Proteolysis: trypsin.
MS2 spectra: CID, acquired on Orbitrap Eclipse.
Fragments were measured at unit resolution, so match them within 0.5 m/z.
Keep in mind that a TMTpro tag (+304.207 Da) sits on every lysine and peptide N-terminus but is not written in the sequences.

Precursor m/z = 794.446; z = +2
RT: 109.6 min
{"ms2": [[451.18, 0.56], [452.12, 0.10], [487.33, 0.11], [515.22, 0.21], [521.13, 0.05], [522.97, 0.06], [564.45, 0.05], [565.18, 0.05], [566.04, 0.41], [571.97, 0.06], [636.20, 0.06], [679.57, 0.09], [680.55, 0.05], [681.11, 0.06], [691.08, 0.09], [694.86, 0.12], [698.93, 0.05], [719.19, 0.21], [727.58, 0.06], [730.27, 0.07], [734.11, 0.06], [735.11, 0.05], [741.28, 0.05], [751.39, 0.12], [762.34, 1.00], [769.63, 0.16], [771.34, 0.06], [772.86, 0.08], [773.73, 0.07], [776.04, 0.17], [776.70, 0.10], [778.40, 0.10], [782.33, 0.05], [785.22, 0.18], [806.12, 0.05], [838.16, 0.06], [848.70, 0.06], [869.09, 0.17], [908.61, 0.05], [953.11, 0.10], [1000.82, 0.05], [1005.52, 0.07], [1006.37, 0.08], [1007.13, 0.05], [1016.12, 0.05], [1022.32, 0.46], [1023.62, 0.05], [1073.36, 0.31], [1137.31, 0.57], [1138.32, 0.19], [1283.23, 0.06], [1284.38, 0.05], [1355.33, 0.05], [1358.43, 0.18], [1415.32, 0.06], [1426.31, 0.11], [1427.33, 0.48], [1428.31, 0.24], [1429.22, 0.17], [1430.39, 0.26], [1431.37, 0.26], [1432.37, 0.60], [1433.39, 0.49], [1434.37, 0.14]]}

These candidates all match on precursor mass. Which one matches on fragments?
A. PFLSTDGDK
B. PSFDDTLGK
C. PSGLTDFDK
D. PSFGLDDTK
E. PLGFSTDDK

Candidate E. Tally of matched b and y ions: 4 for A, 4 for B, 4 for C, 5 for D and 13 for E.

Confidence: 0.99
Identified fragments: 451.18 -> y1, 566.04 -> y2, 681.11 -> y3, 782.33 -> y4, 869.09 -> y5, 1073.36 -> y7, 515.22 -> b2, 571.97 -> b3, 719.19 -> b4, 806.12 -> b5, 1022.32 -> b7, 1137.31 -> b8, 487.33 -> a2, 785.22 -> precursor-H2O++, 452.12 -> y1 13C, 1138.32 -> b8 13C